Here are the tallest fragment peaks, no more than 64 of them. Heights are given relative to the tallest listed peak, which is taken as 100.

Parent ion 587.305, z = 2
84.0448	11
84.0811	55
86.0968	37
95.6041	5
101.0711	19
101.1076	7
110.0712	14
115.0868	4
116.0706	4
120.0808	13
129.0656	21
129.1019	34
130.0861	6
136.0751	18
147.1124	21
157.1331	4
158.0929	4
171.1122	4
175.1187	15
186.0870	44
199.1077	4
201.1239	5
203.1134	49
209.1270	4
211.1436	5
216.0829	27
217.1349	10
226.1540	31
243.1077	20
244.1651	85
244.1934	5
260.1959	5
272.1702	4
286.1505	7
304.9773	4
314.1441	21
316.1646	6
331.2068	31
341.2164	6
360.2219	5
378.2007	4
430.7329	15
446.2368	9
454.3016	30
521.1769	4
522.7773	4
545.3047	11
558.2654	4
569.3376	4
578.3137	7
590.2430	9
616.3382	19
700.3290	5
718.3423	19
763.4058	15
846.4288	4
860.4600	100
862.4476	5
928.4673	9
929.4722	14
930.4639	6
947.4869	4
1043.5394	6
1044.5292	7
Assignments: {"175.1187": "y1", "331.2068": "y3", "446.2368": "y4", "545.3047": "y5", "616.3382": "y6", "763.4058": "y7", "860.4600": "y8", "430.7329": "y8²⁺", "129.0656": "b2", "186.0870": "b3", "314.1441": "b4", "558.2654": "b6", "101.0711": "a2", "158.0929": "a3", "286.1505": "a4", "243.1077": "internal-GGQ", "316.1646": "internal-PFA", "84.0448": "immonium Q-NH3", "120.0808": "immonium F"}
Rank 1: AGGQPFAVDGVR
P(correct): 0.99
Modified residues: none
Formula: C51H80N16O16
Explained intensity: 39%
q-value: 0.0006
Observed mass: 1172.595 Da

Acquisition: Protease used: trypsin. Recorded with HCD fragmentation (instrument: Q Exactive HF-X).